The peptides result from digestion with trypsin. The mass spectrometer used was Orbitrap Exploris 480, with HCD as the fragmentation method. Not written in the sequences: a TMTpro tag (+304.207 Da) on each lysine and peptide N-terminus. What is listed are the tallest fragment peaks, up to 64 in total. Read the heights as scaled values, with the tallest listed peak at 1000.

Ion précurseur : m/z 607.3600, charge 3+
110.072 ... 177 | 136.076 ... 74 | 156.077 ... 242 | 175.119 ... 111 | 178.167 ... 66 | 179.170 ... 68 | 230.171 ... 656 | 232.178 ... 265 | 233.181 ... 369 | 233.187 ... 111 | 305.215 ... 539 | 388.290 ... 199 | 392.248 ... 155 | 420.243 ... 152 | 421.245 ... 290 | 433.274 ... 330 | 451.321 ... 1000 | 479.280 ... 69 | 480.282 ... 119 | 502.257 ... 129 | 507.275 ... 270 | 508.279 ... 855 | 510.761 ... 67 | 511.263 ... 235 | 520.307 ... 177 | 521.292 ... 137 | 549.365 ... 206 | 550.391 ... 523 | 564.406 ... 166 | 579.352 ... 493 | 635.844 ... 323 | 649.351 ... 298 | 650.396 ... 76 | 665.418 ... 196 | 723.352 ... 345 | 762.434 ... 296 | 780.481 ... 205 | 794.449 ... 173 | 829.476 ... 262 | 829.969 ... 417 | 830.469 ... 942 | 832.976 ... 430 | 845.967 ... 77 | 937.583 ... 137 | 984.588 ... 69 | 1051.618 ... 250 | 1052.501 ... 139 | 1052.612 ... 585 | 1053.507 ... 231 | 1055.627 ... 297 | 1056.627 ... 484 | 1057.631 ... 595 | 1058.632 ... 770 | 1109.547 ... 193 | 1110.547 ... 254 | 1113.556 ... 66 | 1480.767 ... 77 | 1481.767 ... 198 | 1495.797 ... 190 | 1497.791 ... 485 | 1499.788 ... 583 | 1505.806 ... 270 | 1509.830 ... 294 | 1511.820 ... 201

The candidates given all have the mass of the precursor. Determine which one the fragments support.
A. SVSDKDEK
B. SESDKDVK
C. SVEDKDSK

Choose B, SESDKDVK.

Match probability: 0.99
Marked peaks: {"y(1)": 451.32, "intact tag": 305.22, "y(2)": 550.39, "b(4)": 723.35, "b(6)(2+)": 635.84, "y(4)(2+)": 549.37, "y(3)": 665.42, "b(1)": 392.25, "b(2)": 521.29, "y(6)(2+)": 650.40}